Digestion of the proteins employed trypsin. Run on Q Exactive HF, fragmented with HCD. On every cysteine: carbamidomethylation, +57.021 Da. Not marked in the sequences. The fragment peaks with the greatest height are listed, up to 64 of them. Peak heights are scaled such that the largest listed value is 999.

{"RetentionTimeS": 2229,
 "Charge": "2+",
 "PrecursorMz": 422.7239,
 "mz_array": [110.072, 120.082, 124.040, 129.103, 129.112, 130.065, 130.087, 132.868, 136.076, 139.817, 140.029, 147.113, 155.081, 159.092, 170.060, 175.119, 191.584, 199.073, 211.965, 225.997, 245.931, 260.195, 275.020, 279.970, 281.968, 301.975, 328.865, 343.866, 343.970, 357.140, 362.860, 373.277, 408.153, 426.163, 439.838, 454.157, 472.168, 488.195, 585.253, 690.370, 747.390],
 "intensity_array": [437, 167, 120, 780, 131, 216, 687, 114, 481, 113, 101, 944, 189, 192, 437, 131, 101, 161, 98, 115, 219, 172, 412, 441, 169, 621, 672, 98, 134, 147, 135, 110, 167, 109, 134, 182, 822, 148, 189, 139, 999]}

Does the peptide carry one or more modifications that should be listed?
Negative.

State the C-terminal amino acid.
K (lysine).

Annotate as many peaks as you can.
147.113 is y1; 260.195 is y2; 373.277 is y3; 690.370 is y6; 747.390 is y7; 155.081 is b2; 357.140 is b4; 472.168 is b5; 585.253 is b6; 129.103 is y1-H2O; 130.087 is y1-NH3; 454.157 is b5-H2O

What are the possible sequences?
PGDSDIIK (0.99)

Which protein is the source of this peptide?
Large ribosomal subunit protein eL30z (RPL30A, Q9C8F7), residues 99 to 106; number of other genes with the same peptide: 4.